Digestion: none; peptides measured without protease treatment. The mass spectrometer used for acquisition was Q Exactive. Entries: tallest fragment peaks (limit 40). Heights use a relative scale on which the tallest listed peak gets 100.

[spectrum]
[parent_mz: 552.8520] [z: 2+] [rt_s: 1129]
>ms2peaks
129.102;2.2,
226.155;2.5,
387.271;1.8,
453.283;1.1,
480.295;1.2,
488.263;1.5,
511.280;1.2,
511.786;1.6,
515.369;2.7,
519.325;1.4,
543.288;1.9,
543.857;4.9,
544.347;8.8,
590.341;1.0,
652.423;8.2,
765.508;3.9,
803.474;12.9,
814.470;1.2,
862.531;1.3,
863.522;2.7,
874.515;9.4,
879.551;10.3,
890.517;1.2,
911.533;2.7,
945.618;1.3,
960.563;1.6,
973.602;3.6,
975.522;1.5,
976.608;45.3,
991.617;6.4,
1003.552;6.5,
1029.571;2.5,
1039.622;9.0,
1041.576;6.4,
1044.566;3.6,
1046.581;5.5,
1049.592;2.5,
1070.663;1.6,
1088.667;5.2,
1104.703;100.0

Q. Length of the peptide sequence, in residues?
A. Residues: 9.

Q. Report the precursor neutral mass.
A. Taking the proton mass 1.00728 off the m/z and then multiplying by 2 gives 1103.689 Da.

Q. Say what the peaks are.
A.
ion	m/z
y3 +RVL	387.271
y4 +K	515.369
y5 +H	652.423
y6 +I	765.508
y7 +N	879.551
y8 +P	976.608
b2 +KP	226.155
b4 +NI	453.283
b5 +H	590.341
b8 +KRV	973.602
y7-NH3	862.531
y8-NH3++	480.295
prec-NH3++	544.347
prec	1104.703

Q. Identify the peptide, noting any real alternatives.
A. KPNIHKRVL, secure